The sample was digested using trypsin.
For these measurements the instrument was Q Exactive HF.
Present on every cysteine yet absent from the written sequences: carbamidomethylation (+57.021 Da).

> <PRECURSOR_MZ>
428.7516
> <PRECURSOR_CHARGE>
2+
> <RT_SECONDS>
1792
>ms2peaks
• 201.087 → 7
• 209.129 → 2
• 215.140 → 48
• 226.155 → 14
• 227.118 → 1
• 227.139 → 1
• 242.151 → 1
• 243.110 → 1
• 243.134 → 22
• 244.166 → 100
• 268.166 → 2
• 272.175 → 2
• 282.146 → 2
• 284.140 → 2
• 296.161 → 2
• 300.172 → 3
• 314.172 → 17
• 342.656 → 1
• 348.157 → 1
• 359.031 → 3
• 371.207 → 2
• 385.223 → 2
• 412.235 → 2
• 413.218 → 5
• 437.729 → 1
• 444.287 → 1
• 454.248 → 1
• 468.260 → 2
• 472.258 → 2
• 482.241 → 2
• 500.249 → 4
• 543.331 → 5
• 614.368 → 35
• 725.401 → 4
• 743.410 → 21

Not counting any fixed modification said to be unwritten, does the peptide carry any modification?
No, none to report.

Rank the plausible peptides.
LEAIWPK
Match confidence: firm

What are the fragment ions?
201.087 -> internal-EA, 215.140 -> a(2), 226.155 -> y(2)-H2O, 227.139 -> y(2)-NH3, 243.134 -> b(2), 244.166 -> y(2), 272.175 -> internal-IW-CO, 284.140 -> internal-WP, 296.161 -> b(3)-H2O, 300.172 -> internal-IW, 314.172 -> b(3), 371.207 -> internal-AIW, 412.235 -> y(3)-H2O, 413.218 -> y(3)-NH3, 468.260 -> internal-AIWP, 500.249 -> internal-EAIW, 543.331 -> y(4), 614.368 -> y(5), 725.401 -> y(6)-H2O, 743.410 -> y(6)

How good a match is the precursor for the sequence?
Compared with the calculated m/z (428.7500), the error amounts to +3.7 ppm.